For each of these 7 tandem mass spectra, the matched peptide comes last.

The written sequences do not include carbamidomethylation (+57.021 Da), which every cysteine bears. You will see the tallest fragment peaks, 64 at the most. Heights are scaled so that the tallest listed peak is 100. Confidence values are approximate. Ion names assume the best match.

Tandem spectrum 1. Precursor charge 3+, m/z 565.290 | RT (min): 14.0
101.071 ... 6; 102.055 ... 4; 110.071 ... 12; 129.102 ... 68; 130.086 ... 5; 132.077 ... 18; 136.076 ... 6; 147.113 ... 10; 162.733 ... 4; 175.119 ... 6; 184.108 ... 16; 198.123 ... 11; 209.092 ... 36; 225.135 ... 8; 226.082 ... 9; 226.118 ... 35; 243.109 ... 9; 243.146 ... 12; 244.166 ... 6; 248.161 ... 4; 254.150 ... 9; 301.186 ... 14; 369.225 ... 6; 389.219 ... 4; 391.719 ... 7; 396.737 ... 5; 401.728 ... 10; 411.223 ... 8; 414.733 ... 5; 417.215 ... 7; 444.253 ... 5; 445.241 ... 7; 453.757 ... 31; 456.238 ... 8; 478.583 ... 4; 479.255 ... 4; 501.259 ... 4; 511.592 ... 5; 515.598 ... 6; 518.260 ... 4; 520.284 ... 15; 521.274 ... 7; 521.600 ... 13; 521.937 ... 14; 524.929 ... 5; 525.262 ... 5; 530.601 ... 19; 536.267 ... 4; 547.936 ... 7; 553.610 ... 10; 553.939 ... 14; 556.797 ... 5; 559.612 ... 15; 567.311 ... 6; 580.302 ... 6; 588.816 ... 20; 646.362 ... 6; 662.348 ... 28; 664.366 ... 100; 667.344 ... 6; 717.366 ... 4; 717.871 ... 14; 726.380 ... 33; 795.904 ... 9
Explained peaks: {"175.119": "y1", "369.225": "y3", "391.719": "y6++", "456.238": "y7++", "520.284": "y8++", "588.816": "y9++", "662.348": "y10++", "726.380": "y11++", "243.109": "b2", "580.302": "y9-NH3++", "717.871": "y11-NH3++", "226.082": "b2-NH3", "559.612": "parent-NH3+++", "101.071": "imm(Q)", "102.055": "imm(E)", "110.071": "imm(H)"}
Shortlist:
1. NQQFHKEREQPPR - confident, 99%

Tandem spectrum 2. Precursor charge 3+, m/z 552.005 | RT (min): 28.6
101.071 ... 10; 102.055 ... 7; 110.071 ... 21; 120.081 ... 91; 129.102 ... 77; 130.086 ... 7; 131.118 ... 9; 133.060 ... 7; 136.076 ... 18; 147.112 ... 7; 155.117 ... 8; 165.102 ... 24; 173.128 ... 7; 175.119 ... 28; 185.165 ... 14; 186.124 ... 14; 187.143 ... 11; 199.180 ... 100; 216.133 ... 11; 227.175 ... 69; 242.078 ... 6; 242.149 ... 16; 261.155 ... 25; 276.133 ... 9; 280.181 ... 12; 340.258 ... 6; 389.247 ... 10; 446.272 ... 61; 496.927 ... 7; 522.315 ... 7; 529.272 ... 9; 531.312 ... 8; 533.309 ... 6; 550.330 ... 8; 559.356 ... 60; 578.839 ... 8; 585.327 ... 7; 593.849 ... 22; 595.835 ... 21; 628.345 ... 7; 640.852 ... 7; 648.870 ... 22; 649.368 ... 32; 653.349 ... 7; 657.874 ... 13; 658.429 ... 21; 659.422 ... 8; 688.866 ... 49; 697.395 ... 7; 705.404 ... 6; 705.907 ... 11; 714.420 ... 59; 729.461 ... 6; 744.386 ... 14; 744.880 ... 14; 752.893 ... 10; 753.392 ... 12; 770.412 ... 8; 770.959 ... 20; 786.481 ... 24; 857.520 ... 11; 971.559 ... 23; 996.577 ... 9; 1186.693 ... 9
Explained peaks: {"147.112": "y1", "261.155": "y3", "389.247": "y4", "446.272": "y5", "559.356": "y6", "280.181": "y6++", "658.429": "y7", "729.461": "y8", "786.481": "y9", "857.520": "y10", "971.559": "y11", "550.330": "y12++", "1186.693": "y13", "593.849": "y13++", "657.874": "y14++", "714.420": "y15++", "770.959": "y16++", "227.175": "b2", "340.258": "b3", "996.577": "b10", "129.102": "y1-H2O", "130.086": "y1-NH3", "186.124": "y2-H2O", "585.327": "y13-NH3++", "648.870": "y14-H2O++", "649.368": "y14-NH3++", "705.404": "y15-H2O++", "705.907": "y15-NH3++", "199.180": "a2", "216.133": "internal SK", "242.149": "internal LQ", "101.071": "imm(Q)"}
Shortlist:
1. ILLQSKNAGAVIGKGGK - confident, 99%

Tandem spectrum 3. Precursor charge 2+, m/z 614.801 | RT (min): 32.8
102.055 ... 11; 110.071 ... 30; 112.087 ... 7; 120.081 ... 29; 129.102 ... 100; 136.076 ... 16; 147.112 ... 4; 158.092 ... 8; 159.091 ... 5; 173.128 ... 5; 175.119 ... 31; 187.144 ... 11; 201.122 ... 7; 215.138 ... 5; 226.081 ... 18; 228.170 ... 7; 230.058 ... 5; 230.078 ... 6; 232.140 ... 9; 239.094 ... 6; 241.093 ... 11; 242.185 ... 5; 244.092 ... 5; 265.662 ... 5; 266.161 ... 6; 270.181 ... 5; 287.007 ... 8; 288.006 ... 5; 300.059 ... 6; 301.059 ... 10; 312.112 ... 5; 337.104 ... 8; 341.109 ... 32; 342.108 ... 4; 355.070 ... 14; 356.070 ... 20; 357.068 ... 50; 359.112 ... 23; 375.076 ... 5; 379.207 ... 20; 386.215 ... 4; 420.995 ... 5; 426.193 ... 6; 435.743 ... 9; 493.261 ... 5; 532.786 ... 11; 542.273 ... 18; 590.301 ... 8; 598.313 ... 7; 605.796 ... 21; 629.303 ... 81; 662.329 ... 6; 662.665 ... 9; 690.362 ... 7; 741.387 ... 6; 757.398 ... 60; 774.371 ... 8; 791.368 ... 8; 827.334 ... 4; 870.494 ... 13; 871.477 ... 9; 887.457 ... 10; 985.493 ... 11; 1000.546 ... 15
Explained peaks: {"175.119": "y1", "232.140": "y2", "379.207": "y3", "542.273": "y4", "629.303": "y5", "757.398": "y6", "870.494": "y7", "435.743": "y7++", "985.493": "y8", "493.261": "y8++", "244.092": "b2", "158.092": "y1-NH3", "226.081": "b2-H2O", "341.109": "b3-H2O", "102.055": "a1", "605.796": "parent-H2O++", "230.078": "internal ND", "242.185": "internal IK", "112.087": "imm(R-NH3)", "120.081": "imm(F)", "136.076": "imm(Y)"}
Shortlist:
1. ENDIKSYFGR - confident, 99%

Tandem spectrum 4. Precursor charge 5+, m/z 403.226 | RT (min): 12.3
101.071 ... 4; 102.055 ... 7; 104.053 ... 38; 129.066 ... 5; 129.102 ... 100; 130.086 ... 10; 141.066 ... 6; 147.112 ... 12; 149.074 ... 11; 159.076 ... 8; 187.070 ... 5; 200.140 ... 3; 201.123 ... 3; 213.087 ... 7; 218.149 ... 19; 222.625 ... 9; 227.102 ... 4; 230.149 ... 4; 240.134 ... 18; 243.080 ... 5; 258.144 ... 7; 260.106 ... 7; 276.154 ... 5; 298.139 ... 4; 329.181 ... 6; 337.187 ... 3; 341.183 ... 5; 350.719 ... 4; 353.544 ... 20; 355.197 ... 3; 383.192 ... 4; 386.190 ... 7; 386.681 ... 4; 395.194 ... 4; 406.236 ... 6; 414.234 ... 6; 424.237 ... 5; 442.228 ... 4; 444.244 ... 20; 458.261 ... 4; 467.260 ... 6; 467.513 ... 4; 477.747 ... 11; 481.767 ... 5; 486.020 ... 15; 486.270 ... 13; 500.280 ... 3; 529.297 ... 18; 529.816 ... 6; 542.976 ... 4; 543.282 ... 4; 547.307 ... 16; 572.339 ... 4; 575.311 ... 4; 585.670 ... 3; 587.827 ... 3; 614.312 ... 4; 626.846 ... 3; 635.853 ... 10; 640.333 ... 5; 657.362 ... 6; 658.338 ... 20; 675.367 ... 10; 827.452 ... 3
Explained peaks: {"147.112": "y1", "218.149": "y2", "444.244": "y4", "222.625": "y4++", "572.339": "y5", "350.719": "y6++", "529.816": "y9++", "353.544": "y9+++", "635.853": "y11++", "424.237": "y11+++", "542.976": "y14+++", "585.670": "y15+++", "129.066": "b2", "614.312": "b6", "477.747": "b9++", "129.102": "y1-H2O", "130.086": "y1-NH3", "200.140": "y2-H2O", "201.123": "y2-NH3", "329.181": "y3-H2O", "406.236": "y7-H2O++", "626.846": "y11-H2O++", "467.260": "b5-H2O", "101.071": "a2", "298.139": "internal PEA", "337.187": "internal EKP-H2O", "341.183": "internal KPD", "355.197": "internal EKP", "414.234": "internal GEKV", "442.228": "internal KPDT", "102.055": "imm(E)"}
Shortlist:
1. AGEKVEKPDTKEKKPEAK - confident, 99%

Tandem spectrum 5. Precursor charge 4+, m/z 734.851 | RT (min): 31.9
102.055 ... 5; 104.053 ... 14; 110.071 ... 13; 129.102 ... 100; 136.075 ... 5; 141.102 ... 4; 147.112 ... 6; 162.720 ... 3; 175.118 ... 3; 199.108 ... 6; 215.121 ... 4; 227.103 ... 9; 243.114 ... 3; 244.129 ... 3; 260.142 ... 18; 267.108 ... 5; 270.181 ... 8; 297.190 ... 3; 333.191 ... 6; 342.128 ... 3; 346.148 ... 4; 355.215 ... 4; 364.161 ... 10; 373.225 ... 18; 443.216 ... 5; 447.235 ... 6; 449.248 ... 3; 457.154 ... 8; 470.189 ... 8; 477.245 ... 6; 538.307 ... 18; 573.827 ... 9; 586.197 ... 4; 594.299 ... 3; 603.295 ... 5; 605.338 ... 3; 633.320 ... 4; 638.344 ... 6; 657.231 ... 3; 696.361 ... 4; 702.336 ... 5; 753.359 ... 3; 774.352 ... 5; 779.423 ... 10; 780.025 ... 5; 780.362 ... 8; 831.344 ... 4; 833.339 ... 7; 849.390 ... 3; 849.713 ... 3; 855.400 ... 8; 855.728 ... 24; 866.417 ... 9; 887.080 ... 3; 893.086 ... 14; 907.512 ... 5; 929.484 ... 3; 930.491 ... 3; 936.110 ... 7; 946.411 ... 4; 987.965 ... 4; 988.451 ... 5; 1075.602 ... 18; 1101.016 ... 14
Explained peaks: {"147.112": "y1", "333.191": "y2", "447.235": "y3", "594.299": "y4", "779.423": "y6", "907.512": "y7", "1075.602": "y9", "538.307": "y9++", "573.827": "y10++", "638.344": "y11++", "753.359": "y13++", "866.417": "y15++", "987.965": "y18++", "1101.016": "y20++", "780.025": "y21+++", "855.400": "y23+++", "893.086": "y24+++", "260.142": "b2", "373.225": "b3", "603.295": "b11++", "831.344": "b15++", "129.102": "y1-H2O", "243.114": "b2-NH3", "355.215": "b3-H2O", "199.108": "internal PE-CO", "227.103": "internal PE", "267.108": "internal EH", "297.190": "internal PAK", "342.128": "internal PED", "346.148": "internal PEH-H2O", "364.161": "internal PEH", "457.154": "internal PEDD", "470.189": "internal PEGGE", "477.245": "internal LPEH", "586.197": "internal PEDDE", "657.231": "internal PEDDEA", "102.055": "imm(E)", "104.053": "imm(M)", "110.071": "imm(H)", "780.362": "y21+++ iso1", "855.728": "y23+++ iso1"}
Shortlist:
1. MKLPEHPEGGEPEDDEAPAKGKFNWK - confident, 99%

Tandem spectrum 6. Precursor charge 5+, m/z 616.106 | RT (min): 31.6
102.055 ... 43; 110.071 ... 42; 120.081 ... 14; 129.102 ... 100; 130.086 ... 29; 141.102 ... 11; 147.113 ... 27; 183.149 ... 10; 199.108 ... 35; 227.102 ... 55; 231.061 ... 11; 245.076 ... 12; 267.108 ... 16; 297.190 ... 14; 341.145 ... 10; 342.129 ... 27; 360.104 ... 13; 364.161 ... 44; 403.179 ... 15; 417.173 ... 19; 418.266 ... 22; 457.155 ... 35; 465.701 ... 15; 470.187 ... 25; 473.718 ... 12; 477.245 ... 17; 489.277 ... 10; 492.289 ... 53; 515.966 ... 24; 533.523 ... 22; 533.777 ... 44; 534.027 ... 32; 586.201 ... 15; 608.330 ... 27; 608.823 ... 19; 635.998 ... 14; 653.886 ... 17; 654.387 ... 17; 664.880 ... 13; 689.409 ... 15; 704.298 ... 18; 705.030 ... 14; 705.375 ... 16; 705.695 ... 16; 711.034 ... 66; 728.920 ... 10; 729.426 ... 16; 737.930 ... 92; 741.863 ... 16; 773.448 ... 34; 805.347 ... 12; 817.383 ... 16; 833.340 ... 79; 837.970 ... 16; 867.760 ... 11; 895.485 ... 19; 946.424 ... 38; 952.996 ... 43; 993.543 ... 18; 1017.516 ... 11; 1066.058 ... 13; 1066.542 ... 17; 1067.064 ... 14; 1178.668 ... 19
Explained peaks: {"147.113": "y1", "418.266": "y4", "993.543": "y8", "1178.668": "y10", "653.886": "y11++", "689.409": "y12++", "737.930": "y13++", "492.289": "y13+++", "773.448": "y14++", "515.966": "y14+++", "837.970": "y15++", "895.485": "y16++", "952.996": "y17++", "1017.516": "y18++", "711.034": "y19+++", "477.245": "b4", "817.383": "b8", "946.424": "b9", "473.718": "b9++", "129.102": "y1-H2O", "130.086": "y1-NH3", "728.920": "y13-H2O++", "183.149": "a2", "199.108": "internal PE-CO", "227.102": "internal PE", "231.061": "internal DD", "245.076": "internal ED", "267.108": "internal EH", "297.190": "internal PAK", "341.145": "internal PEGG", "342.129": "internal PED", "360.104": "internal EDD", "364.161": "internal PEH", "457.155": "internal PEDD", "470.187": "internal PEGGE", "586.201": "internal PEDDE", "102.055": "imm(E)", "110.071": "imm(H)", "120.081": "imm(F)", "654.387": "y11++ iso1", "729.426": "y13-H2O++ iso1"}
Shortlist:
1. LPEHPEGGEPEDDEAPAKGKFNWKGTIK - confident, 99%

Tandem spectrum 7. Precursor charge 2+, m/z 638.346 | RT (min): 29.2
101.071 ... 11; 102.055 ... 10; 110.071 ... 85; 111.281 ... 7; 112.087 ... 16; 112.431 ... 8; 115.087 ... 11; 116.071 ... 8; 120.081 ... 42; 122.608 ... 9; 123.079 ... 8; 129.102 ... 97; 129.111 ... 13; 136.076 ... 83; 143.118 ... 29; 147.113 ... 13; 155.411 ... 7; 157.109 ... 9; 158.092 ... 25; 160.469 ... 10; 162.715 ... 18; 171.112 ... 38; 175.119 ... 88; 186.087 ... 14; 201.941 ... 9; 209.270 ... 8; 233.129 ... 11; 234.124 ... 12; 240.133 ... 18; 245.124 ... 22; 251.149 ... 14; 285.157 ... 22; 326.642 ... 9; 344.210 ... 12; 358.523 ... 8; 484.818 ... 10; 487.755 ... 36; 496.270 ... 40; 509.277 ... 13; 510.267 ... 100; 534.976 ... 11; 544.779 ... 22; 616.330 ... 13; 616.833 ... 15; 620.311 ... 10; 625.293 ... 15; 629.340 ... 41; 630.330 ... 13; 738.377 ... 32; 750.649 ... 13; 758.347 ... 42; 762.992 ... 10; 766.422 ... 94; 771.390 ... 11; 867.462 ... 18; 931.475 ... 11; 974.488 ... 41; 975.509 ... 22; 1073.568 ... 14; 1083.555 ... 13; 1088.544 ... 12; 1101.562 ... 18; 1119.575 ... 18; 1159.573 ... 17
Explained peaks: {"175.119": "y1", "510.267": "y4", "625.293": "y5", "738.377": "y6", "496.270": "y8++", "171.112": "b2", "285.157": "b3", "766.422": "b7", "867.462": "b8", "1101.562": "b10", "157.109": "y1-H2O", "158.092": "y1-NH3", "245.124": "y2-NH3", "487.755": "y8-NH3++", "1088.544": "y9-NH3", "544.779": "y9-NH3++", "1159.573": "y10-NH3", "1083.555": "b10-H2O", "143.118": "a2", "1073.568": "a10", "629.340": "parent-H2O++", "186.087": "internal AN", "112.087": "imm(R-NH3)", "120.081": "imm(F)"}
Shortlist:
1. VANPRLDTFSR - confident, 99%

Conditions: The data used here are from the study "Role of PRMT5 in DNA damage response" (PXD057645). Source organism: Homo sapiens. Digested with trypsin. Run on Orbitrap Exploris 240, fragmented with HCD.